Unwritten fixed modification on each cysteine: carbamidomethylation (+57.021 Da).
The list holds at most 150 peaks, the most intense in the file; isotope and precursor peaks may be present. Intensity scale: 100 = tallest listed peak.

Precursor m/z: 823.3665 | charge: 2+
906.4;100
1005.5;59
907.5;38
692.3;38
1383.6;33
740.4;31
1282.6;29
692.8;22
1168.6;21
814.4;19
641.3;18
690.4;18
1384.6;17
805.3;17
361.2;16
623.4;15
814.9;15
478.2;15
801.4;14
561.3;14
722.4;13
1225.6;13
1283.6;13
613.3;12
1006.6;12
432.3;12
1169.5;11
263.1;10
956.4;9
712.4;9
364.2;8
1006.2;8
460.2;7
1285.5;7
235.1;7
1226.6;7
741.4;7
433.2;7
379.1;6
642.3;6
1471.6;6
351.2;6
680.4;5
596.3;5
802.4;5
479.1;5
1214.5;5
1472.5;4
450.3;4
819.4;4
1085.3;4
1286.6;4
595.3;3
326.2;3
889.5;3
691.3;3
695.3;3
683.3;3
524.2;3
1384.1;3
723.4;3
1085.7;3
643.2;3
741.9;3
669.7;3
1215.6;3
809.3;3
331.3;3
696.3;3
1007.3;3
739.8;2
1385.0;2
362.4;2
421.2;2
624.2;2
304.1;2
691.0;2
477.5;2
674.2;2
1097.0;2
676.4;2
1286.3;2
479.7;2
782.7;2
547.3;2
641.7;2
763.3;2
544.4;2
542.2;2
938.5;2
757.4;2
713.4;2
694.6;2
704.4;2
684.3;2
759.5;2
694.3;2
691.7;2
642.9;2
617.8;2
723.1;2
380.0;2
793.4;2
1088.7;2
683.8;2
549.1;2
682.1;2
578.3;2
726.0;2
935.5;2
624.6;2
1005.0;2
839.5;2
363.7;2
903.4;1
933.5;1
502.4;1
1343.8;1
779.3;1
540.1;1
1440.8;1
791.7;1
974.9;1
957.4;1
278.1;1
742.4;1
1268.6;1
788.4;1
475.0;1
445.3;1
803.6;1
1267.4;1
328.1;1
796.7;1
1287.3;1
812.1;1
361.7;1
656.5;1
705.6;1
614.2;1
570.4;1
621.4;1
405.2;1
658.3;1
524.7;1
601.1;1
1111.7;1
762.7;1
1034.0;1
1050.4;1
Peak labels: 304.1 [y2] | 361.2 [y3] | 432.3 [y4] | 561.3 [y5] | 690.4 [y6] | 819.4 [y7] | 906.4 [y8] | 1005.5 [y9] | 1168.6 [y10] | 1225.6 [y11] | 1282.6 [y12] | 1383.6 [y13] | 692.3 [y13++] | 741.9 [y14++] | 263.1 [b2] | 364.2 [b3] | 421.2 [b4] | 478.2 [b5] | 641.3 [b6] | 740.4 [b7] | 956.4 [b9] | 1214.5 [b11] | 1285.5 [b12] | 1471.6 [b14] | 801.4 [y7-H2O] | 889.5 [y8-NH3] | 460.2 [b5-H2O] | 623.4 [b6-H2O] | 722.4 [b7-H2O] | 450.3 [a5] | 712.4 [a7] | 613.3 [a6 or y11++] | 814.4 [precursor-H2O++] | 479.1 [b5 M+1] | 624.2 [b6-H2O M+1] | 741.4 [b7 M+1] | 907.5 [y8 M+1] | 957.4 [b9 M+1] | 1169.5 [y10 M+1] | 1215.6 [b11 M+1] | 1226.6 [y11 M+1] | 1283.6 [y12 M+1] | 1472.5 [b14 M+1]
ID: YVTGGYVSEEEAGER, probability 99%
Mods: none | Elemental formula: C70H104N18O28 | Theoretical neutral mass: 1644.7267 Da | Precursor error: -5.0 ppm | Bond coverage: 14 of 14 | Protein's organism: Prymnesium parvum | Order taken from the database: none

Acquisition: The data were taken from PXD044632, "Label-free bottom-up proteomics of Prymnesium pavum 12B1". The sample derives from Prymnesium parvum. Sample details: strain: 12B1; material: lyophilized cell pellet; extract: tryptic peptides (urea/SDS lysate). Digestion enzyme: trypsin. Spectra from Orbitrap Fusion, fragmentation method CID. Low-resolution MS/MS; allow 0.5 m/z on fragment masses.